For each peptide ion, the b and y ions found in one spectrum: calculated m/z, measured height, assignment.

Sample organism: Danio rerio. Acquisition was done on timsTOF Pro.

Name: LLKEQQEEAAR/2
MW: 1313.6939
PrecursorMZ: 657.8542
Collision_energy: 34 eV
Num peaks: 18
175.119 9 y(1)
227.175 25 b(2)
246.156 74 y(2)
317.193 40 y(3)
355.270 35 b(3)
446.236 52 y(4)
484.313 21 b(4)
575.278 49 y(5)
612.372 77 b(5)
703.337 92 y(6)
740.430 24 b(6)
831.396 60 y(7)
869.473 22 b(7)
960.438 100 y(8)
998.515 19 b(8)
1069.552 30 b(9)
1088.533 50 y(9)
1201.617 21 y(10)

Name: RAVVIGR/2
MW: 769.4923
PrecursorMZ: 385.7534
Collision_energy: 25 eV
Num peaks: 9
232.140 35 y(2)
327.214 27 b(3)
345.224 31 y(3)
426.282 41 b(4)
444.293 49 y(4)
539.366 25 b(5)
543.361 100 y(5)
596.388 22 b(6)
614.398 72 y(6)

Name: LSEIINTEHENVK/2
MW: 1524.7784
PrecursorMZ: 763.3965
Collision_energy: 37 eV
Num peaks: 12
330.166 71 b(3)
360.224 18 y(3)
443.250 62 b(4)
489.267 55 y(4)
556.334 18 b(5)
626.326 21 y(5)
670.377 23 b(6)
755.368 100 y(6)
856.416 68 y(7)
970.459 32 y(8)
1083.543 32 y(9)
1166.569 16 b(10)

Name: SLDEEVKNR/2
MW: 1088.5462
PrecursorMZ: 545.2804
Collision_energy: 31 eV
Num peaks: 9
289.162 88 y(2)
316.150 26 b(3)
417.257 100 y(3)
445.193 58 b(4)
516.325 40 y(4)
574.235 12 b(5)
645.368 95 y(5)
774.410 91 y(6)
889.437 55 y(7)